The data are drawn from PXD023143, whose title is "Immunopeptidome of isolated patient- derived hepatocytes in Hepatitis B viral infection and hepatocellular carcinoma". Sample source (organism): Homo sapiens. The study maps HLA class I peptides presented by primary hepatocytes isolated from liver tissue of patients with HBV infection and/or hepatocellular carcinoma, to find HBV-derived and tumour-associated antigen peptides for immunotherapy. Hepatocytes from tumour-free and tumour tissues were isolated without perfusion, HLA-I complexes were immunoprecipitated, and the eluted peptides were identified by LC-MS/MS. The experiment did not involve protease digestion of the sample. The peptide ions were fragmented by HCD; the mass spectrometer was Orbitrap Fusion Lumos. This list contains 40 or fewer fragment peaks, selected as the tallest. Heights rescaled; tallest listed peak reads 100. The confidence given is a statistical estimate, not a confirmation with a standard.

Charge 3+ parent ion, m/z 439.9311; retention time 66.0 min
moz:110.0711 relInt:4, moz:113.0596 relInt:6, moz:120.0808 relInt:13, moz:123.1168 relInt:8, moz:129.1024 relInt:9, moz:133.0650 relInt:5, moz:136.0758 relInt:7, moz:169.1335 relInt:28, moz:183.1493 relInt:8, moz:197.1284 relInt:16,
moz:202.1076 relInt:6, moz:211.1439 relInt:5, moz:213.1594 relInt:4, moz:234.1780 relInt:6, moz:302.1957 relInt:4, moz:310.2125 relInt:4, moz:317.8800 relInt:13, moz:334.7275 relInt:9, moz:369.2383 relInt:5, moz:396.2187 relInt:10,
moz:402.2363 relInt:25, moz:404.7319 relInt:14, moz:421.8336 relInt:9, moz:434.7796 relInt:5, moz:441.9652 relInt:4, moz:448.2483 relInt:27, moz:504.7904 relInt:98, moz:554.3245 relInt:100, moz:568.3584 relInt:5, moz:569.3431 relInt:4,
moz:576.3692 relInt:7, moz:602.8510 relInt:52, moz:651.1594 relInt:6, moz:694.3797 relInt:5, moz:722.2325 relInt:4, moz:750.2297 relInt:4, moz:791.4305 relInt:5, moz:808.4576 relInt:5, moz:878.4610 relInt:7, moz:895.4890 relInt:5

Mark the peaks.
808.46 -> y6+, 404.73 -> y6++, 895.49 -> y7+, 448.25 -> y7++, 504.79 -> y8++, 554.32 -> y9++, 602.85 -> y10++, 402.24 -> y10+++, 211.14 -> b2+, 310.21 -> b3+, 694.38 -> y5-NH3+, 791.43 -> y6-NH3+, 396.22 -> y6-NH3++, 878.46 -> y7-NH3+, 183.15 -> a2+, 169.13 -> int. PV-CO, 197.13 -> int. PV, 213.16 -> int. VL

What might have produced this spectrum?
LPVLSPPRWPR
Estimated confidence: near certain, 99%